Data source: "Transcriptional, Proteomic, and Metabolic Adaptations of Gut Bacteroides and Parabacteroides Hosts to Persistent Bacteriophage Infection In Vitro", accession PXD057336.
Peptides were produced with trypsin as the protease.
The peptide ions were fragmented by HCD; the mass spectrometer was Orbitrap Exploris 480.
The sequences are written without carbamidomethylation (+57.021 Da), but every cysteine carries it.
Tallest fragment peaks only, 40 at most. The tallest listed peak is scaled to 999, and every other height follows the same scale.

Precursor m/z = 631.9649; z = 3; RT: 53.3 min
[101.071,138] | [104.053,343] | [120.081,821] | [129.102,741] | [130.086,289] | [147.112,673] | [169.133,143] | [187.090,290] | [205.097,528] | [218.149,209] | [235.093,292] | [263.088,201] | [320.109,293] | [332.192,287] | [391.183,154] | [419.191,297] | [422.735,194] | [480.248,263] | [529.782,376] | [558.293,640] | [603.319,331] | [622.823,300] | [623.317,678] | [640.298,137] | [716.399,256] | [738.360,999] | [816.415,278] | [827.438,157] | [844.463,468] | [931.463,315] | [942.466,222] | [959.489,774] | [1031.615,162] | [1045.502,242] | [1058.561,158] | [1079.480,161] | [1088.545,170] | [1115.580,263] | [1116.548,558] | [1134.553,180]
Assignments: 147.112 [y1 +K]; 1079.480 [y9]; 640.298 [y11++ +TV]; 738.360 [y13++ +PV]; 263.088 [b2 +MM]; 320.109 [b3 +G]; 129.102 [y1-H2O]; 130.086 [y1-NH3]; 235.093 [a2]; 104.053 [M immonium]
Proposed peptides:
1. MMGVPVTVNKEDNSNMK (confidence 90%)
Mods: none; Molecular formula: C77H132N22O27S3; Mass error: -3.5 ppm; Share of listed intensity explained: 30%; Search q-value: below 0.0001; Neutral mass: 1892.873 Da